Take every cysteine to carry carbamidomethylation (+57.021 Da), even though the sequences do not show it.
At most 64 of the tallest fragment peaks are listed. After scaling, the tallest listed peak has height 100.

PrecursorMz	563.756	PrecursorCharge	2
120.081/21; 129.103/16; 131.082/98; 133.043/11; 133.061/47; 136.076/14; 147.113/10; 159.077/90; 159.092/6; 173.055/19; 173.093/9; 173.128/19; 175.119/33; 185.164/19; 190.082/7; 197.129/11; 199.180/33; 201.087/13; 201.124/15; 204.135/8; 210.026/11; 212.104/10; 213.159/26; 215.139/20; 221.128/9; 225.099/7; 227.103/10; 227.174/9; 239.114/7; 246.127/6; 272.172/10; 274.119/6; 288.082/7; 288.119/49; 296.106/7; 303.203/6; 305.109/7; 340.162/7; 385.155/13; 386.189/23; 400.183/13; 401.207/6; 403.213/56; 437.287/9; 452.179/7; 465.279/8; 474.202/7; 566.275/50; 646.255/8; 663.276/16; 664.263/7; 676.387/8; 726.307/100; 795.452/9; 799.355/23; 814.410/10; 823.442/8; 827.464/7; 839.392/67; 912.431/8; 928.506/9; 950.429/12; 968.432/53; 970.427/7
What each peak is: 131.08 a2, 133.04 Imm-C(cam), 136.08 Imm-Y, 159.08 b2, 173.09 int. AE-CO, 175.12 y1, 201.09 int. AE, 288.12 b3, 386.19 y3-NH3, 401.21 b4, 403.21 y3, 474.20 int. AELC, 566.28 y4, 726.31 y5, 839.39 y6, 950.43 y7-H2O, 968.43 y7
ID: SAELCYPMR, 0.99
PTMs: only the fixed ones; Calculated monoisotopic mass: 1125.4947 Da; Explained intensity: 55%; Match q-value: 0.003; Protein: 23S rRNA (guanine(745)-N(1))-methyltransferase (rlmA, P36999); Residues: 213-221; Protein's organism: Escherichia coli; Cleavage: one end was not made by the enzyme; Residues the ladder does not order: S1-A2, P7-M8

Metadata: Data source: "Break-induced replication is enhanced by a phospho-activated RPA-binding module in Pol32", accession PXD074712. Species in the dataset: Escherichia coli and Saccharomyces cerevisiae. The study asks whether the Pol32 subunit of DNA polymerase delta contains a phosphorylation-regulated RPA-binding module that promotes break-induced replication. Recombinant Trx-Pol32 RBM fusion protein, expressed in E. coli, was phosphorylated in vitro by different TAP-tagged yeast kinases. Phosphorylation sites were then mapped by mass spectrometry. Recorded for this sample: material: recombinant Trx-Pol32 RBM (aa 248-264) fusion protein expressed in E. coli; treatment: in vitro kinase reaction with TAP-tagged Cdc7. Proteins were digested with trypsin. Fragment spectra were generated by HCD and measured on Orbitrap Exploris 480.